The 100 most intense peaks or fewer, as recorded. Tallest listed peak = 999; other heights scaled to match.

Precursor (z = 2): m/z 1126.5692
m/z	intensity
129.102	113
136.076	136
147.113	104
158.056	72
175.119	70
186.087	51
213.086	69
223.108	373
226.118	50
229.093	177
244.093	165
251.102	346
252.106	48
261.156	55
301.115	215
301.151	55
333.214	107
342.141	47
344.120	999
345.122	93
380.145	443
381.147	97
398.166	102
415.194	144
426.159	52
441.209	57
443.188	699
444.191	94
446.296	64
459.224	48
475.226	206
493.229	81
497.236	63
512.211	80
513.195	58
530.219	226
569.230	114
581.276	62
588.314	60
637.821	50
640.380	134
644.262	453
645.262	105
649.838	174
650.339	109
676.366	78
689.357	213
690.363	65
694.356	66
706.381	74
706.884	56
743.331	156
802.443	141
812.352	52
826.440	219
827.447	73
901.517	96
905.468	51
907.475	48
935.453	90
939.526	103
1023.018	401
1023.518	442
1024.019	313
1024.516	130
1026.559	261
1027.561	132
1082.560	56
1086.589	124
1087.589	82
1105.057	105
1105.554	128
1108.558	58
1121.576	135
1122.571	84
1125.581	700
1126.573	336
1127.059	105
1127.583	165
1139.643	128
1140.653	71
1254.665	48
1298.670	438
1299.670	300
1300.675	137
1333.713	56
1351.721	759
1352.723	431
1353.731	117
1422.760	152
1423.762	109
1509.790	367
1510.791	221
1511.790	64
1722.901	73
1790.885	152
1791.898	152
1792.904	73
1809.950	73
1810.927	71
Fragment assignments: y(1) +K at 147.113; y(3) +SV at 333.214; y(4) +L at 446.296; y(6) +GH at 640.380; y(8) +GE at 826.440; y(9) +L at 939.526; y(10) +S at 1026.559; y(11) +I at 1139.643; y(12) +D at 1254.665; y(13) +P at 1351.721; y(13)++ at 676.366; y(14) +A at 1422.760; y(15) +S at 1509.790; y(18) +GGV at 1722.901; y(19)++ +S at 905.468; b(2) +(carb)-GG at 158.056; b(3) +A at 229.093; b(4) +D at 344.120; b(5) +V at 443.188; b(6) +S at 530.219; b(8) +GG at 644.262; b(9) +V at 743.331; y(1)-H2O at 129.102; y(13)-H2O at 1333.713; b(6)-H2O at 512.211; b(7)-H2O at 569.230; b(10)-H2O at 812.352; a(5) at 415.194; int PD at 213.086; int GAD at 244.093; int VSGG at 301.151; b(4) 13C at 345.122; b(5) 13C at 444.191; b(8) 13C at 645.262; y(8) 13C at 827.447; y(10) 13C at 1027.561; y(11) 13C at 1140.653; y(13) 13C at 1352.723; y(13) 13C2 at 1353.731; y(14) 13C at 1423.762; y(15) 13C at 1510.791; y(15) 13C2 at 1511.790
Ranking:
1. (carb)-GGADVSGGVSAPDISLGEGHLSVK | almost certain, 99%
Calculated monoisotopic mass: 2251.1081 Da
Precursor mass error: +7.0 ppm
Share of listed intensity explained: 47%
Protein match: Neuroblast differentiation-associated protein AHNAK (AHNAK, Q09666)
Residues: 5568-5591
Protein's organism: Homo sapiens
Neutral mass: 2251.124 Da
Order not fixed by the main ion series: G1-G2, G17-E18, G19-H20, S22-V23

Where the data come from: The specimen is from Homo sapiens. Recorded for this sample: material: cell line; strain: SNU119. For digestion, trypsin was used. The method of fragmentation was HCD.